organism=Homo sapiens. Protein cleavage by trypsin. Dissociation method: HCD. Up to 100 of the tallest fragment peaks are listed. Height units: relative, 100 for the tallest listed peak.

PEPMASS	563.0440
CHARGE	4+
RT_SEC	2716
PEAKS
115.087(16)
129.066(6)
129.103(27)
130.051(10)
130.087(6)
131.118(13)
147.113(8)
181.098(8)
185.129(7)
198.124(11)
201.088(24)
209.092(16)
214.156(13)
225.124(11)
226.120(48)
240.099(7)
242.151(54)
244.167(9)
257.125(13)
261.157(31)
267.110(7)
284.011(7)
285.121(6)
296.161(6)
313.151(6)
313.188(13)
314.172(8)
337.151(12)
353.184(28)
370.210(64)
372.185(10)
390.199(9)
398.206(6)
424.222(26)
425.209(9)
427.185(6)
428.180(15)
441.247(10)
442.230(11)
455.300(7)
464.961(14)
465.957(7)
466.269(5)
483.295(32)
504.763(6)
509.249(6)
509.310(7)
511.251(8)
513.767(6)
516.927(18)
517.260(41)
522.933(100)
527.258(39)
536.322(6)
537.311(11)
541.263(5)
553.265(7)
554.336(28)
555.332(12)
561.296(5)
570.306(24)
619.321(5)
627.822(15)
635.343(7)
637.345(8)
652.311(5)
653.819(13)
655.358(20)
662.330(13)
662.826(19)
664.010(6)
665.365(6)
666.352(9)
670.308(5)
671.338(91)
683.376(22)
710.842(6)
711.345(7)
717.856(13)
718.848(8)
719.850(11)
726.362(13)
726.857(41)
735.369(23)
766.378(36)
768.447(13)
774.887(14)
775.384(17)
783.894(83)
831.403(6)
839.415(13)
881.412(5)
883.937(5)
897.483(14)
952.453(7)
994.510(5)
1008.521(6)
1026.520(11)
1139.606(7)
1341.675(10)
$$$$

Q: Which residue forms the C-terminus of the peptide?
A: K (lysine).

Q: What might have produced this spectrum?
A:
1) LQQLAEPQSDLEELKHENK 0.99

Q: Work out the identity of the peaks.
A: y1 = 147.113, y2 = 261.157, y3 = 390.199, y4 = 527.258, y5 = 655.358, y6 = 768.447, y7 = 897.483, y8 = 1026.520, y8^2 = 513.767, y9 = 1139.606, y9^2 = 570.306, y10^2 = 627.822, y11 = 1341.675, y11^2 = 671.338, y12^2 = 735.369, y13^2 = 783.894, y13^3 = 522.933, y15^2 = 883.937, b2 = 242.151, b3 = 370.210, b4 = 483.295, b5 = 554.336, b6 = 683.376, y1-18 = 129.103, y1-17 = 130.087, y3-18 = 372.185, y4-18 = 509.249, y5-18 = 637.345, y8-18 = 1008.521, y8-18^2 = 504.763, y11-18^2 = 662.330, y11-17^2 = 662.826, y12-18^2 = 726.362, y12-17^2 = 726.857, y13-18^2 = 774.887, y13-17^2 = 775.384, y14-18^2 = 839.415, b2-17 = 225.124, b3-17 = 353.184, b4-17 = 466.269, b5-18 = 536.322, b5-17 = 537.311, b6-18 = 665.365, b6-17 = 666.352, a2 = 214.156, a4 = 455.300, internal LA = 185.129, internal PQ-28 = 198.124, internal AE = 201.088, internal PQ = 226.120, internal QQ = 257.125, internal HE = 267.110, internal LAE-18 = 296.161, internal PQS = 313.151, internal QLA = 313.188, internal LAE = 314.172, internal PQSD = 428.180, internal QQLA = 441.247, internal QLAE = 442.230, internal PQSDL = 541.263, internal PQSDLE = 670.308

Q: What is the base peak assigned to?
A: At m/z 522.933: y13^3, corresponding to the last 13 residues (PQSDLEELKHENK), charge 3+.

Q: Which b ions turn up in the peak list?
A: b2, b3, b4, b5 and b6.